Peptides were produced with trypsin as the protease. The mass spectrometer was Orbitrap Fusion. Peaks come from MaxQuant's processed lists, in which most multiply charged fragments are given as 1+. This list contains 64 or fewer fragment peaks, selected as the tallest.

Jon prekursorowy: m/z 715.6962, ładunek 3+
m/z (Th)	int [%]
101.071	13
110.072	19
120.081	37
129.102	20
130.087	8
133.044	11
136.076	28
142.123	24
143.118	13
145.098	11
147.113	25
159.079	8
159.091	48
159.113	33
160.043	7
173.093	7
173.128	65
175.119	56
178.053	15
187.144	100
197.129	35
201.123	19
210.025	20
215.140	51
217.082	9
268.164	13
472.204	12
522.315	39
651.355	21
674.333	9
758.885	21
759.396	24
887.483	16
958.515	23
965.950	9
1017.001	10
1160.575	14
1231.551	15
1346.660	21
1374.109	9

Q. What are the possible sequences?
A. ITADDLGIWSDAHVEPLHR, firm, 99%

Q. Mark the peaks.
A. 110.07 -> immonium H | 145.10 -> int TA-CO | 159.09 -> immonium W | 173.09 -> int TA | 175.12 -> y(1) | 187.14 -> a(2) | 197.13 -> b(2)-H2O | 215.14 -> b(2) | 268.16 -> b(3)-H2O | 522.32 -> y(4) | 651.36 -> y(5) | 758.89 -> y(13)++ | 887.48 -> y(7) | 958.52 -> y(8) | 1160.58 -> y(10) | 1346.66 -> y(11)